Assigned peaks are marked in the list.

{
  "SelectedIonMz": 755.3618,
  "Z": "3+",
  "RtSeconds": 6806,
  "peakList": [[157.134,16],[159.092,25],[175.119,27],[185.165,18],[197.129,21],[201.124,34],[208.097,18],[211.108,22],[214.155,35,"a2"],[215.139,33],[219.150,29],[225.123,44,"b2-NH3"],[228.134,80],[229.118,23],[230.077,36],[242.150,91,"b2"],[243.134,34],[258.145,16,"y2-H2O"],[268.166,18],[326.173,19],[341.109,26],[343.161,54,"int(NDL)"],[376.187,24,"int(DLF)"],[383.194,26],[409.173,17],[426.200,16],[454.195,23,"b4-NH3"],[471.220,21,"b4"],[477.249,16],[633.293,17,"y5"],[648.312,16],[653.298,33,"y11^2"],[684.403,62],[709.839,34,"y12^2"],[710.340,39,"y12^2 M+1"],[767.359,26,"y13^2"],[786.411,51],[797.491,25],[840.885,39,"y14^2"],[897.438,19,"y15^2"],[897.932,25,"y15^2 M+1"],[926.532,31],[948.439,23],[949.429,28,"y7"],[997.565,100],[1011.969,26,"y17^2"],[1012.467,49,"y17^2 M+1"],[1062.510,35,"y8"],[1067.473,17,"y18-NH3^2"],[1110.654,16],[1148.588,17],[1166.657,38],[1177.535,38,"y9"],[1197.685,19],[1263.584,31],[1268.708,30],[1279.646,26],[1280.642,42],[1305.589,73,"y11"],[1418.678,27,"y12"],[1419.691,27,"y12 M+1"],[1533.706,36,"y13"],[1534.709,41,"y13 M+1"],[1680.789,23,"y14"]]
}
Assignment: IQNDLFDLGADLC(+57.02)RPEMEK
P(correct): 0.99
PTMs: carbamidomethylation on C13
Formula: C96H154N26O33S2
Cleavages seen: 10 of 18
Protein: Corrinoid adenosyltransferase (SPO0722, Q5LVH9)
Residues: 63-81
Organism: Ruegeria pomeroyi
Residues the ladder does not order: I1-Q2, N3-D4, G9-A10, C13-R14, P15-K19

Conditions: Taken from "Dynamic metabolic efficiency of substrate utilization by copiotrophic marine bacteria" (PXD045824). Species listed for the study: Alteromonas macleodii and Ruegeria pomeroyi DSS-3. Conditions of this sample: strain: DSS-3; material: cells; medium: acetate. Proteolytic enzyme: trypsin. Recorded on Orbitrap Fusion.